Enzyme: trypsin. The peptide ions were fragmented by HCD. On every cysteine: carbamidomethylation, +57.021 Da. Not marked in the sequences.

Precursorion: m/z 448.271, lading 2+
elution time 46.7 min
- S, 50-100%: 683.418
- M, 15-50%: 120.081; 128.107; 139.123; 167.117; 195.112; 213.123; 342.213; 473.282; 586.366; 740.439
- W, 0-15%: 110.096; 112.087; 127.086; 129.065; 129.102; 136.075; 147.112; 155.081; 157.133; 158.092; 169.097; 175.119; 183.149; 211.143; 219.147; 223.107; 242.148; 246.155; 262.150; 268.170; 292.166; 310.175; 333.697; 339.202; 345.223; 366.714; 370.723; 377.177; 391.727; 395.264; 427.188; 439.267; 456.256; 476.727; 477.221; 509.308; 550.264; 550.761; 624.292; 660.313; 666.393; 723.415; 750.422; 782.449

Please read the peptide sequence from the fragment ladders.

The precursor, m/z 448.271 with charge state 2+, has neutral mass 894.527 Da.

For the y series, read from the C-terminus and start from water plus a proton (19.018):
y1 175.119: +156.101 = R
y2 246.155: +71.036 = A
y3 345.223: +99.068 = V
y4 473.282: +128.059 = Q
y5 586.366: +113.084 = L/I
y6 683.418: +97.052 = P
y7 740.439: +57.021 = G
Remainder from the last y ion to MH+: 155.10 = L/I with the terminal +42.01

b ladder as read from the N-terminus, with a proton (1.007) as the base:
b 213.123: +212.116 = a gap, left open
b 310.175: +97.052 = P

This spectrum was matched to [+42.0106]-LGPLQVAR, which has a computed mass of 894.529 Da. The mass differences alone cannot distinguish L from I.

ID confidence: 0.99
What each peak is:
  683.42 y6
  740.44 y7
  128.11 a1
  473.28 y4
  342.21 y6^2
  586.37 y5
  195.11 b2-18
  213.12 b2
  345.22 y3
  175.12 y1
  183.15 int(PL-28)
  155.08 int(GP)
  246.16 y2
  666.39 y6-17
  339.20 int(PLQ)
  370.72 y7^2
  456.26 y4-17
  127.09 int(GP-28)
  211.14 int(PL)
  310.18 b3
  723.42 y7-17
  292.17 b3-18
  333.70 y6-17^2
  439.27 parent-18^2
  158.09 y1-17
  509.31 int(PLQVA)
  242.15 int(LQ)
  112.09 immonium R-17